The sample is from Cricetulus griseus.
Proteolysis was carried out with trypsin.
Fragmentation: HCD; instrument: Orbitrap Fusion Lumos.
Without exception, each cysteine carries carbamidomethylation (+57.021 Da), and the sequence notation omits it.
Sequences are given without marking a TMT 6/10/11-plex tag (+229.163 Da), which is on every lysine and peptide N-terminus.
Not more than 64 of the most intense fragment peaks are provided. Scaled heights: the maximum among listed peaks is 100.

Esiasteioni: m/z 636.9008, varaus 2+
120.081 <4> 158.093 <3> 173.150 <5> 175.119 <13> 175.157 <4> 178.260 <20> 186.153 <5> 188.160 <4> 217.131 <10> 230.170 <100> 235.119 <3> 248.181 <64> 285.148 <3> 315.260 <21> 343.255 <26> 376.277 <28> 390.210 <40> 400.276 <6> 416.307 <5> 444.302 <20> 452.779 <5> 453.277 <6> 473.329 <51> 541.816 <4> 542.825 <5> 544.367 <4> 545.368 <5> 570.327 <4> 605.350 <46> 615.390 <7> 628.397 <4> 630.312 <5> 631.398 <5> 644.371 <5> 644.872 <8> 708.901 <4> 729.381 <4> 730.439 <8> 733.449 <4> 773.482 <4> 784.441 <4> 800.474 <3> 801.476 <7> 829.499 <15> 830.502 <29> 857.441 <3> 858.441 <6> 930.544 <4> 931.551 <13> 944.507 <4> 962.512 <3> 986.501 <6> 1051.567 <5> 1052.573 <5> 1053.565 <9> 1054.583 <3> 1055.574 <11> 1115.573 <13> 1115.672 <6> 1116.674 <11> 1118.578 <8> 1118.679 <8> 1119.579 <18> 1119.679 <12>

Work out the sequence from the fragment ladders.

With m/z 636.9008 and charge 2+, the precursor has a neutral mass of 1271.787 Da.

The y ions, taken from the C-terminus, build up from water plus a proton (19.018):
y1 376.277: +357.259 = K(+229.16)
y2 473.329: +97.052 = P
y3 544.367: +71.038 = A
y4 631.398: +87.031 = S
y6 829.499: +198.101 = a gap that could be P + T
y7 930.544: +101.045 = T
Subtracting the last y ion from MH+: 342.25 = L/I with the terminal +229.16

The b ions, taken from the N-terminus, build up from a proton (1.007):
b1 343.255: +342.248 = L/I with the terminal +229.16
b2 444.302: +101.047 = T
b? 800.474: +356.172 = unidentified residues
The gap from the last b ion to the whole peptide (MH+, less water) is 454.31, which corresponds to a gap that could be K(+229.16) + P

Sequence with mass gaps: LT(198.101 Da)SAPK. L is written for L/I.

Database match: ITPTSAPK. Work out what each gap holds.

198.101 Da is PT, whose residues add up to 198.100.
Calculated mass 1271.785 Da; observed 1271.787 Da.

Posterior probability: 0.99
Peaks accounted for:
y1	376.277
y2	473.329
y3	544.367
y4	631.398
y6	829.499
y7	930.544
b1	343.255
b2	444.302
b6	800.474
a1	315.260
a2	416.307
cleaved tag	230.170